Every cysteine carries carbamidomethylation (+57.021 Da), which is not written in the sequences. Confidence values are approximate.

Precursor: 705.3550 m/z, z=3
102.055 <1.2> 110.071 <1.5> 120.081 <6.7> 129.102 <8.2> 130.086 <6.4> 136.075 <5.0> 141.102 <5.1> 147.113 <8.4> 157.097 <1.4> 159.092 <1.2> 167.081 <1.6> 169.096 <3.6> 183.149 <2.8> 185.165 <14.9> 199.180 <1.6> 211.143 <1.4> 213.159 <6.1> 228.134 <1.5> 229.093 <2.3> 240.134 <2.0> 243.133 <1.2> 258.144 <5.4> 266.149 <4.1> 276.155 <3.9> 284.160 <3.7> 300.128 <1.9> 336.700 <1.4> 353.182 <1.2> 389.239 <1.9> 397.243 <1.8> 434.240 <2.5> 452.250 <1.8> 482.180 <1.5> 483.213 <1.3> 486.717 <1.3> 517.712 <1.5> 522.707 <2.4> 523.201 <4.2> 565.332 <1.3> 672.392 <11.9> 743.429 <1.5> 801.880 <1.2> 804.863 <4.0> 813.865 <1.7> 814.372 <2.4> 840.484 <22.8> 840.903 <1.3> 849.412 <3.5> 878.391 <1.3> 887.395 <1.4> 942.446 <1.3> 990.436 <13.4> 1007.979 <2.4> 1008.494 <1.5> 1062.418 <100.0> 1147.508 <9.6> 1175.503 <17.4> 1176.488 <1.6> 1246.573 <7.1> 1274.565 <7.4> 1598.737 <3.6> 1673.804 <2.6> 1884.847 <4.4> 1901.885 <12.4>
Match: VLNNAFSYDLVPAPSVIEK + a calcium ion in place of two protons (+37.947 Da) (site open) (90%)
Source protein: Cytochrome c oxidase subunit 6, mitochondrial (DASC09_018970, A0AAV5QIE4)
Position in protein: 65-83
Observed mass: 2113.043 Da
Fragment ions: E immonium (102.055); F immonium (120.081); y1-H2O (129.102); y1-NH3 (130.086); Y immonium (136.075); internal PA-CO (141.102); y1 (147.113); internal PA (169.096); a2 (185.165); b2 (213.159); internal LN (228.134); internal NN (229.093); internal IE (243.133); y2-H2O (258.144); internal PAP (266.149); y2 (276.155); internal PSV (284.160); internal NNA (300.128); y6 2+ (336.700); internal PAPS (353.182); y3 (389.239); internal PSVI (397.243); internal PAPSV (452.250); internal PAPSVI (565.332); y6 (672.392); y7 (743.429); y8 (840.484); y17-H2O 2+ (942.446); b9 (1062.418); a10 (1147.508); b10 (1175.503); a11 (1246.573); b11 (1274.565); y15 (1673.804); y17 (1901.885)

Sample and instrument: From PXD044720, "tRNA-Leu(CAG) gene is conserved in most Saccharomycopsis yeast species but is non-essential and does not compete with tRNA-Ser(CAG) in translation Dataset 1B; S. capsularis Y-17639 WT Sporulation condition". The sample was sourced from Saccharomycopsis capsularis. Conditions of this sample: strain: Y-17639; genotype: wild type; material: cells; medium: YM agar; time: 24 days; condition: sporulation. The digesting enzyme was trypsin. The spectra were recorded on Q Exactive. These are deconvoluted peaks, so an ion of higher charge, the precursor included, can appear at its 1+ m/z.